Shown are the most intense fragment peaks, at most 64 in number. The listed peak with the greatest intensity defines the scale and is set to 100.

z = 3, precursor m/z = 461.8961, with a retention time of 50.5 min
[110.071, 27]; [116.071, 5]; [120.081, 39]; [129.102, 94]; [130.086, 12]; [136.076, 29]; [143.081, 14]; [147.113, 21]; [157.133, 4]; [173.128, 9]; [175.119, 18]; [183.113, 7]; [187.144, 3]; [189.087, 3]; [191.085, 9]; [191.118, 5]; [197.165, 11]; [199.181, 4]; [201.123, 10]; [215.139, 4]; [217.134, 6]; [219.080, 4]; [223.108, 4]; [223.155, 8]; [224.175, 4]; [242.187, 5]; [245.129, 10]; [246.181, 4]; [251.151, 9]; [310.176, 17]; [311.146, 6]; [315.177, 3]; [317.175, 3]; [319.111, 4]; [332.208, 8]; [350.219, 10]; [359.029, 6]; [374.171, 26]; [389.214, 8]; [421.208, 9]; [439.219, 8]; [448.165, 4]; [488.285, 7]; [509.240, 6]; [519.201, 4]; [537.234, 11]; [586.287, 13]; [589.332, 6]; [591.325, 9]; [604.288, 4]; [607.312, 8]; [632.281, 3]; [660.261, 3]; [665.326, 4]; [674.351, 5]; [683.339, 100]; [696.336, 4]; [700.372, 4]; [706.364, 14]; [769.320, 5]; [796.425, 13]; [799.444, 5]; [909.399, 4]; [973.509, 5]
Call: M(+15.99)YHAIYTVVDR
P(correct): 0.80
Measured neutral mass: 1382.666 Da
Assignments: immonium Y (136.076), immonium H (110.071), y1 (175.119), y3 (389.214), y4 (488.285), y5 (589.332), a5 (604.288), b4 (519.201), b3 (448.165), b5 (632.281)

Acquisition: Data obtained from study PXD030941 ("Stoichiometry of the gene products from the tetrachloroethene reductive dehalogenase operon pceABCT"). enzyme=trypsin. Acquired on Orbitrap Exploris 480.